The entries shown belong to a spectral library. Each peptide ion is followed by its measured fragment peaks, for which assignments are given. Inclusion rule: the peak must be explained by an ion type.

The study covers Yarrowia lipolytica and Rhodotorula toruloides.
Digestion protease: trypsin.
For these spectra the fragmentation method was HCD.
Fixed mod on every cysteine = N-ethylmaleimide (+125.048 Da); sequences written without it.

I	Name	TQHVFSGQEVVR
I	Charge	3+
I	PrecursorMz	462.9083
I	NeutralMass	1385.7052
Peak	Product m/z	Abund	assignment
1	110.071	205	imm H
2	120.080	400	imm F
3	145.060	72	internal-SG
4	158.092	40	y1-NH3
5	175.119	411	y1
6	186.087	61	internal-GQ
7	209.139	93	internal-HV-CO
8	237.134	117	internal-HV
9	257.160	80	y2-NH3
10	274.187	350	y2
11	306.677	153	y5-H2O++
12	335.678	77	y6-NH3++
13	349.162	65	b3-H2O
14	365.189	56	internal-QHV
15	367.172	403	b3
16	370.184	57	b7-H2O++
17	373.255	584	y3
18	438.245	74	a4
19	443.216	40	b8++
20	466.240	317	b4
21	484.284	113	y4-H2O
22	502.298	999	y4
23	630.354	211	y5
24	670.350	221	y6-NH3
25	682.327	72	b6-H2O
26	687.375	188	y6
27	700.341	113	b6
28	739.356	126	b7-H2O
29	757.372	231	b7
30	774.401	245	y7
31	885.419	105	b8
32	921.480	48	y8
33	1014.453	56	b9
END
ID confidence: confident, 99%

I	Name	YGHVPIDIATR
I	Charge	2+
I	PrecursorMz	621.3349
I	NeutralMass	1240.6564
Peak	Product m/z	Abund	assignment
1	110.070	65	imm H
2	136.075	62	imm Y
3	175.118	41	y1
4	195.087	19	internal-GH
5	209.139	46	internal-HV-CO
6	237.134	84	internal-HV
7	294.154	24	internal-GHV
8	340.140	30	b3-H2O
9	358.150	406	b3
10	393.224	30	y7++
11	429.222	131	a4
12	457.218	235	b4
13	460.285	60	y4
14	511.291	87	y9++
15	539.805	33	y10++
16	782.384	18	b7
17	785.450	999	y7
18	884.519	138	y8
END
ID confidence: confident, 99%

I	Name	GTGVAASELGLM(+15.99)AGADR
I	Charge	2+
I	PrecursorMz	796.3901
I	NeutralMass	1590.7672
Peak	Product m/z	Abund	assignment
1	175.118	145	y1
2	198.086	215	b3-H2O
3	228.135	70	internal-GVA
4	258.145	59	internal-TGV
5	287.170	331	a4
6	315.166	174	b4
7	330.168	55	internal-SEL
8	358.210	147	a5
9	368.192	165	b5-H2O
10	386.203	124	b5
11	418.205	135	y4
12	429.245	111	a6
13	439.231	200	b6-H2O
14	457.244	69	b6
15	489.241	201	y5
16	636.278	192	y6
17	655.305	112	b8-H2O
18	673.322	94	b8
19	742.386	293	y8-CH4SO
20	749.357	123	y7
21	768.385	94	b9-H2O
22	806.384	818	y8
23	855.470	167	y9-CH4SO
24	919.467	479	y9
25	984.513	125	y10-CH4SO
26	1048.509	328	y10
27	1071.544	367	y11-CH4SO
28	1135.544	999	y11
29	1142.585	351	y12-CH4SO
30	1206.581	754	y12
31	1213.619	392	y13-CH4SO
32	1277.621	822	y13
END
ID confidence: confident, 99%

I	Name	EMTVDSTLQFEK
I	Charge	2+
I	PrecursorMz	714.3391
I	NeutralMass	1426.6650
Peak	Product m/z	Abund	assignment
1	120.081	98	imm F
2	129.102	121	y1-H2O
3	147.112	176	y1
4	233.096	191	a2
5	261.089	127	b2
6	344.129	321	b3-H2O
7	423.224	139	y3
8	852.455	316	y7
9	967.479	999	y8
10	1066.552	249	y9
11	1167.594	402	y10
END
ID confidence: confident, 99%